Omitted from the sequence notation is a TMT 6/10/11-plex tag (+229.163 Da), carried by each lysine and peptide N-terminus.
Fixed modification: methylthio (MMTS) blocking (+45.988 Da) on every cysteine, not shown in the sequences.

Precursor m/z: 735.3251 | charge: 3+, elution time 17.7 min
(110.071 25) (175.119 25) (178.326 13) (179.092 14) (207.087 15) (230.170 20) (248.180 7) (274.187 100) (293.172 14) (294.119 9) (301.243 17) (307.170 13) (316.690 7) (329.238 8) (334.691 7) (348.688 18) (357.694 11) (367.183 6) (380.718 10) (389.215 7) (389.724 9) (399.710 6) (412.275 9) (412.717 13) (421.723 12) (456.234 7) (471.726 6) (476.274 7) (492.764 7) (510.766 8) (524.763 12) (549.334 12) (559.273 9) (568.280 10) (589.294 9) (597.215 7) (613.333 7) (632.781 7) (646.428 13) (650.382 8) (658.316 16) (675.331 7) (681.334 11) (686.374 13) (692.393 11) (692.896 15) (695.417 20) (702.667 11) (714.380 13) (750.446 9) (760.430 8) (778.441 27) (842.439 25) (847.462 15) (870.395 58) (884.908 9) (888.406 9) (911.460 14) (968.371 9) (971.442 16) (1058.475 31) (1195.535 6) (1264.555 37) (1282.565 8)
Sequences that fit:
* VM[Oxidation]HTQCHSTPDSAEDVR (prob. 99%)
PTMs: oxidation on M2
Calculated mass: 2202.9659 Da
Matched intensity: 57%
Bonds covered: 10 of 16
Protein match: Alpha-2-HS-glycoprotein (Ahsg, P29699)
Protein positions: 127-143
Species: Mus musculus
Observed mass: 2202.953 Da
Residues the ladder does not order: C6-T9, P10-S12, A13-E14
Peak identities:
274.187	y2
870.395	y8-18
1058.475	y10-18
778.441	b5-64
110.071	imm. H
842.439	b5
175.119	y1
230.170	intact tag
348.688	b4-18^2
301.243	a1
658.316	y6-18
971.442	y9-18
714.380	b4
412.717	b5-18^2
307.170	b3^2
421.723	b5^2
549.334	b3-64
357.694	b4^2
589.294	y5
412.275	b2-64
888.406	y8
329.238	b1
650.382	b4-64
613.333	b3
389.215	y3
476.274	b2
1195.535	y11-18

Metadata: organism=Mus musculus. Sample details: strain: C57BL/6J; material: quadriceps muscle; extract: TiO2 phosphopeptide enrichment (acetyl-lysine flow-through); sex: female; mixed groups: young, aged, aged + Corylin, pooled reference. enzyme=trypsin. Instrument of acquisition: Orbitrap Fusion Lumos.